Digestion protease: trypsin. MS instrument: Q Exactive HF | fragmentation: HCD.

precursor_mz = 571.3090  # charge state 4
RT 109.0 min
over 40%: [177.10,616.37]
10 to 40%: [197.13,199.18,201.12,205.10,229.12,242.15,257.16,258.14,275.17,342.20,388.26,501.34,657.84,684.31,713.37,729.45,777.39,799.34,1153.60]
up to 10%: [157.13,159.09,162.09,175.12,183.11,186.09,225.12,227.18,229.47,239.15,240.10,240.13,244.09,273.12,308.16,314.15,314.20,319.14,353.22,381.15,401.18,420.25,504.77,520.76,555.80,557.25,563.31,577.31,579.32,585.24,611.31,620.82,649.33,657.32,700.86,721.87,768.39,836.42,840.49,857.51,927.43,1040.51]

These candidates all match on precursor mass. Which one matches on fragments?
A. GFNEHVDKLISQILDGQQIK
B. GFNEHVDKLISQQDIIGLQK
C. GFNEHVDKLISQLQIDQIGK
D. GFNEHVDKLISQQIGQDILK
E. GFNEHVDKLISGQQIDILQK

E - GFNEHVDKLISGQQIDILQK.

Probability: 99%
Ion assignments:
m/z 177.10: a2
m/z 183.11: int(IS-H2O)
m/z 186.09: int(GQ)
m/z 199.18: int(LI-CO)
m/z 201.12: int(IS)
m/z 205.10: b2
m/z 227.18: int(LI)
m/z 229.12: int(ID)
m/z 242.15: int(QI)
m/z 244.09: int(NE)
m/z 257.16: y2-H2O
m/z 258.14: y2-NH3
m/z 273.12: int(SGQ)
m/z 275.17: y2
m/z 314.15: int(GQQ)
m/z 319.14: b3
m/z 342.20: int(IDI)
m/z 381.15: int(NEH)
m/z 388.26: y3
m/z 401.18: int(SGQQ)
m/z 420.25: y7-H2O^2+
m/z 501.34: y4
m/z 520.76: b9^2+
m/z 557.25: a5
m/z 577.31: b10^2+
m/z 585.24: b5
m/z 616.37: y5
m/z 620.82: b11^2+
m/z 649.33: b12^2+
m/z 684.31: b6
m/z 713.37: b13^2+
m/z 729.45: y6
m/z 768.39: b14-H2O^2+
m/z 777.39: b14^2+
m/z 799.34: b7
m/z 840.49: y7-NH3
m/z 857.51: y7
m/z 927.43: b8
m/z 1040.51: b9
m/z 1153.60: b10